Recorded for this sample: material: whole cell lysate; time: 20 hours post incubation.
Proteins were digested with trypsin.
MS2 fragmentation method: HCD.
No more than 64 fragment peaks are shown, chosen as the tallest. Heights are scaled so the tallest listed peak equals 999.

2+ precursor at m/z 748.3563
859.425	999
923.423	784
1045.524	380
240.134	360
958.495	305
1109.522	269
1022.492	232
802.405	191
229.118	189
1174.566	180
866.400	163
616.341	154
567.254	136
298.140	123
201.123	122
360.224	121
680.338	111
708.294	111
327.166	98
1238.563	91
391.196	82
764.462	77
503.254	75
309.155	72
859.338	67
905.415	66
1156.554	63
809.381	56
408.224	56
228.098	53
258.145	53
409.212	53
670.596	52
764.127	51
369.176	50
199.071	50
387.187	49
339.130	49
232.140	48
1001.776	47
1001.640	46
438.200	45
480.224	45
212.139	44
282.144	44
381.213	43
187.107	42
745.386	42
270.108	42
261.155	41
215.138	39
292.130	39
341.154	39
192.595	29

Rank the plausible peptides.
GTVESVGGELSM[Oxidation]TGR [confident]

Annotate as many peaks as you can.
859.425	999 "y9-CH4SO+"
923.423	784 "y9+"
1045.524	380 "y11-CH4SO+"
240.134	360 "b3-H2O+"
958.495	305 "y10-CH4SO+"
1109.522	269 "y11+"
1022.492	232 "y10+"
802.405	191 "y8-CH4SO+"
229.118	189 "?"
1174.566	180 "y12-CH4SO+"
866.400	163 "y8+"
616.341	154 "y6-CH4SO+"
567.254	136 "y5+"
298.140	123 "?"
201.123	122 "?"
360.224	121 "?"
680.338	111 "y6+"
708.294	111 "?"
327.166	98 "?"
1238.563	91 "y12+"
391.196	82 "?"
764.462	77 "?"
503.254	75 "y5-CH4SO+"
309.155	72 "?"
859.338	67 "?"
905.415	66 "y9-H2O+"
1156.554	63 "?"
809.381	56 "y7+"
408.224	56 "?"
228.098	53 "?"
258.145	53 "b3+"
409.212	53 "?"
670.596	52 "?"
764.127	51 "?"
369.176	50 "b4-H2O+"
199.071	50 "?"
387.187	49 "b4+"
339.130	49 "?"
232.140	48 "y2+"
1001.776	47 "?"
1001.640	46 "?"
438.200	45 "?"
480.224	45 "y4+"
212.139	44 "?"
282.144	44 "?"
381.213	43 "?"
187.107	42 "?"
745.386	42 "y7-CH4SO+"
270.108	42 "?"
261.155	41 "?"
215.138	39 "?"
292.130	39 "?"
341.154	39 "?"
192.595	29 "?"

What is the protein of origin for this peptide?
Phosphomethylpyrimidine synthase (thiC, Q8KCH9), residues 87 to 101.

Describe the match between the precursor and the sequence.
Using the theoretical m/z of 748.3565, one obtains an error of -0.3 ppm.